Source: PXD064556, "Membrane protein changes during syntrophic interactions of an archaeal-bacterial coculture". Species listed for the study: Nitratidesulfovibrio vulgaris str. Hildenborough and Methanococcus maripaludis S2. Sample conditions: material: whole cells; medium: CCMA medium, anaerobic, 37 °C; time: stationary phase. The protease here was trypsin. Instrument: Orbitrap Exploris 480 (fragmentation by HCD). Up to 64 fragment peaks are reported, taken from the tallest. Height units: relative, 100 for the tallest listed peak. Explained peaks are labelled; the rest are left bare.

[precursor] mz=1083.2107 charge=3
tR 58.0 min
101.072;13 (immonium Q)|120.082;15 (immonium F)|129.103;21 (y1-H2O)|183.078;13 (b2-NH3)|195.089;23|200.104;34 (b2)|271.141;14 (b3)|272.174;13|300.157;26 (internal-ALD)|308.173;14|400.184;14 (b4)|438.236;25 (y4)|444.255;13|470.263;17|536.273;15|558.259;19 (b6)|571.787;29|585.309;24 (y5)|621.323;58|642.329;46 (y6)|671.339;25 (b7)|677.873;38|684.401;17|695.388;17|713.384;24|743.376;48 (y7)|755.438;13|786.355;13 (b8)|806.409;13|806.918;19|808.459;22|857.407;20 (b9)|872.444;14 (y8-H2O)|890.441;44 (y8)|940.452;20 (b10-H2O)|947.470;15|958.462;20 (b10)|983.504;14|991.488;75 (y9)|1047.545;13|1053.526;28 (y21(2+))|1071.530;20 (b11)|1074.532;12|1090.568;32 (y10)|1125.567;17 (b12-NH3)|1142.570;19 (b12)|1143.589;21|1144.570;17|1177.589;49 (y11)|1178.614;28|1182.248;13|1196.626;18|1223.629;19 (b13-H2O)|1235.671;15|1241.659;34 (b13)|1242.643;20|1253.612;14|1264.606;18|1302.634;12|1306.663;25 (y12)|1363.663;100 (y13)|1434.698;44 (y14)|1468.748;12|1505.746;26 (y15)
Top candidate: AQAESALDATIAVLADAMAAGESVTFTGFGSFK
Est. probability: 99%
Lower-ranked matches: none
PTMs: none
Theoretical neutral mass: 3246.5755 Da
Intensity explained: 62%
Bonds covered: 23 of 32
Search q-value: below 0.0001
Species: Nitratidesulfovibrio vulgaris